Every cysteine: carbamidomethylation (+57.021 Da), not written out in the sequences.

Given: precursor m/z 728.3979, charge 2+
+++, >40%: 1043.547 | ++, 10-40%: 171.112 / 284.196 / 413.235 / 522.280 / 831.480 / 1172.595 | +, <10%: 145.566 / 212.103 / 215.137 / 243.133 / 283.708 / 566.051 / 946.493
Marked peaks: 171.11 b2 | 215.14 internal-IE-CO | 243.13 internal-IE | 284.20 b3 | 413.24 b4 | 522.28 y9++ | 831.48 y7 | 946.49 y8 | 1043.55 y9 | 1172.60 y10
Proposed sequence: VAIEPDALEMVLR
ID confidence: 90%
Mods: none
Error: +0.6 ppm
Intensity explained: 89%
Backbone bonds with an ion: 5 of 12
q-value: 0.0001
Protein: Vacuolar protein sorting-associated protein 18 homolog (vps-18, Q23194)
Protein positions: 430-442
Protein's organism: Caenorhabditis elegans
Order taken from the database: V1-A2, A7-R13

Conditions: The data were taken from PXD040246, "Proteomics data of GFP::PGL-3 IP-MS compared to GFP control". Source organism: Caenorhabditis elegans. Digestion: trypsin. MS2 spectra: HCD, acquired on Orbitrap Exploris 480.